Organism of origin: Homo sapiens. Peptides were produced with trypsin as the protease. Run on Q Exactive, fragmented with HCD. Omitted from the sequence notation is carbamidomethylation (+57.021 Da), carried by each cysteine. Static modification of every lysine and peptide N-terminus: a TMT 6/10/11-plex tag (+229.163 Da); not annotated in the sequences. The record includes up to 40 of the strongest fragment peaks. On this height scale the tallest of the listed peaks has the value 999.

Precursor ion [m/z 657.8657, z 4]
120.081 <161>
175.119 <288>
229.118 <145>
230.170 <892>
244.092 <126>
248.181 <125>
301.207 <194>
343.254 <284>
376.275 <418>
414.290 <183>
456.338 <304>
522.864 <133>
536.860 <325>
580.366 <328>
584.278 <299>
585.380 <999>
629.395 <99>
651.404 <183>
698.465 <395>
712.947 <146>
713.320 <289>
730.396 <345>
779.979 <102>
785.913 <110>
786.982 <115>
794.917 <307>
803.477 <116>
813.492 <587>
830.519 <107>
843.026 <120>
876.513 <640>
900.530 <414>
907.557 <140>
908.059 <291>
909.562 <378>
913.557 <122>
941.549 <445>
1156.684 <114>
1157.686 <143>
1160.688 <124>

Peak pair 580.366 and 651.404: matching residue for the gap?
With a residue mass of 71.037, alanine (A) matches the gap of 71.038.

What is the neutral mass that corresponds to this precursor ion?
It is 2627.434 Da, since (m/z − 1.00728) × 4 gives that value.

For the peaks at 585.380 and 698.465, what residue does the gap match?
Subtraction gives 113.085, which matches the residue mass of leucine or isoleucine (L/I) (113.084).

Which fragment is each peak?
376.275 y1+
580.366 y3+
651.404 y4+
876.513 y6+
730.396 y12++
794.917 y13++
343.254 b1+
456.338 b2+
585.380 b3+
698.465 b4+
813.492 b5+
941.549 b6+
785.913 y13-H2O++
913.557 a6+
229.118 LD internal
244.092 DQ internal
120.081 immonium F
230.170 cleaved tag

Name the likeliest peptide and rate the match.
LLELDQVEGTGRPDPQAGFK
Confidence: 99%

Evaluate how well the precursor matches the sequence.
Using the theoretical m/z of 657.8654, one obtains an error of +0.5 ppm.